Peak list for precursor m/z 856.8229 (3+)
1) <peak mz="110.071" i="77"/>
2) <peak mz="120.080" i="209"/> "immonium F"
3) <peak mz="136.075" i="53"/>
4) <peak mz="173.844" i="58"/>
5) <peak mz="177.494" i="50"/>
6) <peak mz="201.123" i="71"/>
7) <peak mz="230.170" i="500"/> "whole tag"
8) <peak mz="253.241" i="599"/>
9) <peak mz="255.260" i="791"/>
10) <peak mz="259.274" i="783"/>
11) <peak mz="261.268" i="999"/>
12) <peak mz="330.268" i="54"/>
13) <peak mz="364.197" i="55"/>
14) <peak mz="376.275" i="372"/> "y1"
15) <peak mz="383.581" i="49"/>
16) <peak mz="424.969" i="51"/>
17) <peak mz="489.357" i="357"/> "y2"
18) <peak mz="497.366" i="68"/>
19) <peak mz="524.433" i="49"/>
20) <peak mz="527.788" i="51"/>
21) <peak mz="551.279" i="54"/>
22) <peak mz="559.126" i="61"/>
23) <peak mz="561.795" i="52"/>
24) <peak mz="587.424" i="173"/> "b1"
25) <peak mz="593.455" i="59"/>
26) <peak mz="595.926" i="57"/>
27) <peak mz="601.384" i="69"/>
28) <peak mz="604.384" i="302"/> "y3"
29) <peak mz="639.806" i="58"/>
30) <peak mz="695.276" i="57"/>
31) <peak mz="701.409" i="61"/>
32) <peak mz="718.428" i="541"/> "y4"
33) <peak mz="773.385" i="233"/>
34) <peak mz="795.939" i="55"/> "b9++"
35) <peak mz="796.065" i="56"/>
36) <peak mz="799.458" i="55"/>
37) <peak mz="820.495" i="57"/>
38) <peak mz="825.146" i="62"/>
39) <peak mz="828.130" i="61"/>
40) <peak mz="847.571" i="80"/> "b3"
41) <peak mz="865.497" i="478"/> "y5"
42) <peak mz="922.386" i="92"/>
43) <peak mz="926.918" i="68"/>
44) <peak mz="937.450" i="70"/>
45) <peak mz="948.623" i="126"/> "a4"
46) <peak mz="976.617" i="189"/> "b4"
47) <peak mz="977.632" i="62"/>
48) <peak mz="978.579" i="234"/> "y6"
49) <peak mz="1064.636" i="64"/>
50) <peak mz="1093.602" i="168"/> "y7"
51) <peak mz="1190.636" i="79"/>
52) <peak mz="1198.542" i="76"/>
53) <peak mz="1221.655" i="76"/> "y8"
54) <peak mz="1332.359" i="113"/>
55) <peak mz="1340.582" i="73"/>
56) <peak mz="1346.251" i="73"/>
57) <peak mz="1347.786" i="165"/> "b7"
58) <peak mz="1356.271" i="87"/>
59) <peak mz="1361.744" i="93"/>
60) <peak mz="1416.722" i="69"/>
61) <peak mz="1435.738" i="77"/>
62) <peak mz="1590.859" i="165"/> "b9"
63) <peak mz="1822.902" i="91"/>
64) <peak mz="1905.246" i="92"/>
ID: (tmt)-K(tmt)LFELEEQDLFNDLK(tmt) [99%]
Chemical formula: C110[13C]12H193N22[15N]3O34
Theoretical neutral mass: 2567.4455 Da
Error: +0.5 ppm
Order not shown by the fragments: L2-F3, L5-E7

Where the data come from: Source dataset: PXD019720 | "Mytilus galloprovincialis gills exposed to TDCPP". The sample is from Mytilus galloprovincialis. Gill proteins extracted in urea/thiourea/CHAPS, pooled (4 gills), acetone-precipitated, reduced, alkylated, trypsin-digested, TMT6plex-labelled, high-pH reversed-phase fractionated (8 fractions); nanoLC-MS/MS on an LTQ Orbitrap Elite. Sample conditions: run type: fraction series; material: gills; mixed conditions: control, solvent control (acetone) and TDCPP 10 µg/L at 7 and 28 days; extract: high pH reversed-phase peptide fraction; fraction: fraction 5. Digestion was done with trypsin. Acquisition was done on LTQ Orbitrap Elite.